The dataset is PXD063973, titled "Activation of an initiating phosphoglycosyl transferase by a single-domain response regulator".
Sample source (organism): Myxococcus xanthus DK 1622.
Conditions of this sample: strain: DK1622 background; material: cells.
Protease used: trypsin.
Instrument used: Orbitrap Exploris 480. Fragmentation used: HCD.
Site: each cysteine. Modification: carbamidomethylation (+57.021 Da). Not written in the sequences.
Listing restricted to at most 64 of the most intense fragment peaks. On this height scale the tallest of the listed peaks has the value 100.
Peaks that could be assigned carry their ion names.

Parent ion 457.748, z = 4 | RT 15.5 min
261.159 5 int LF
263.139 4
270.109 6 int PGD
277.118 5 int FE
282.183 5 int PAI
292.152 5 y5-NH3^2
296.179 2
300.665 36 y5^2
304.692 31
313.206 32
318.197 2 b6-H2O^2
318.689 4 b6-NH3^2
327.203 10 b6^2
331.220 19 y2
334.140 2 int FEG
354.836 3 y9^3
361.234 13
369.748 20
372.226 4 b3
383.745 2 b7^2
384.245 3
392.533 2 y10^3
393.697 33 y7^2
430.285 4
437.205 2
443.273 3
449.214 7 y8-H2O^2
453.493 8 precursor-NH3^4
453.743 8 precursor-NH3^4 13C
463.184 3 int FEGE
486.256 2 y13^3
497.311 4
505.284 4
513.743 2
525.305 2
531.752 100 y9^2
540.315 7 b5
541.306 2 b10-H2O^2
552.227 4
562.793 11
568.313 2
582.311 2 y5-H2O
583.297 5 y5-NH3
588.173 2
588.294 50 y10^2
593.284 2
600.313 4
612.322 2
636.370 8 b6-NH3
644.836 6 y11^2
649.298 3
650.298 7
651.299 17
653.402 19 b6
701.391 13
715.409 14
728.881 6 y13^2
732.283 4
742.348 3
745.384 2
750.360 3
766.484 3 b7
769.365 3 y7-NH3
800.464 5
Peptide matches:
1. KDKPAILFEGEPGDRR, highly likely, 90%
Modifications: none
Chemical formula: C80H130N24O25
Backbone bonds with an ion: 7 of 15
Protein: Acetyl-coenzyme A synthetase (acsA, Q1D984)
Taxon: Myxococcus xanthus
Precursor neutral mass: 1826.963 Da